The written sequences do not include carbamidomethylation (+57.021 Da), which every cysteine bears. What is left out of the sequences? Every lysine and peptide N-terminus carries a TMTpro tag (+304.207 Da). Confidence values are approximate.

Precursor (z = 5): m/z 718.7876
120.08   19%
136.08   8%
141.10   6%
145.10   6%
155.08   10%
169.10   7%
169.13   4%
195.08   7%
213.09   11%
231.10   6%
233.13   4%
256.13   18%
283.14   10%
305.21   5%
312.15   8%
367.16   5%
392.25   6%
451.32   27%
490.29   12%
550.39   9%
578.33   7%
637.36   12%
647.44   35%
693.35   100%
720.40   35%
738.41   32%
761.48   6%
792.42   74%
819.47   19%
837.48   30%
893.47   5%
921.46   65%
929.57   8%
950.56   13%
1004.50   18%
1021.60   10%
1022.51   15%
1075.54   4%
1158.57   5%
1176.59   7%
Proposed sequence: NAFTVLAMMDYPYPTNFLGPLPANPVK
Confidence: 90%
Elemental formula: C156[13C]14H259N33[15N]4O43S2 | Calculated mass: 3588.9010 Da | Precursor error: +0.2 ppm | Bonds covered: 11 of 26 | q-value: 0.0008 | Protein match: Dipeptidyl peptidase 2 (Dpp7, Q9EPB1) | Species: Rattus norvegicus | Measured neutral mass: 3588.902 Da | Order taken from the database: N1-A2, M8-L21, P22-A23
Peak identities:
120.08   19% = imm. F
136.08   8% = imm. Y
141.10   6% = int PA-CO
145.10   6% = none
155.08   10% = int GP
169.10   7% = int PA
169.13   4% = none
195.08   7% = none
213.09   11% = none
231.10   6% = none
233.13   4% = none
256.13   18% = none
283.14   10% = int PAN
305.21   5% = whole tag
312.15   8% = none
367.16   5% = none
392.25   6% = none
451.32   27% = y1
490.29   12% = b2
550.39   9% = y2
578.33   7% = none
637.36   12% = b3
647.44   35% = y3
693.35   100% = none
720.40   35% = b4-H2O
738.41   32% = b4
761.48   6% = y4
792.42   74% = none
819.47   19% = b5-H2O
837.48   30% = b5
893.47   5% = none
921.46   65% = none
929.57   8% = y6
950.56   13% = b6
1004.50   18% = none
1021.60   10% = b7
1022.51   15% = none
1075.54   4% = none
1158.57   5% = none
1176.59   7% = none

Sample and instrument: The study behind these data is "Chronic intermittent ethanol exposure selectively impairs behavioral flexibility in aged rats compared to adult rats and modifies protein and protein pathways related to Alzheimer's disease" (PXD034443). The sample originates from Rattus norvegicus. The sample: material: hippocampus; time: aged (70 weeks old at start); tmt mix: ethanol gavage and water gavage rats; fraction: 23. Proteins were subjected to digestion with trypsin. For these measurements the instrument was Q Exactive HF.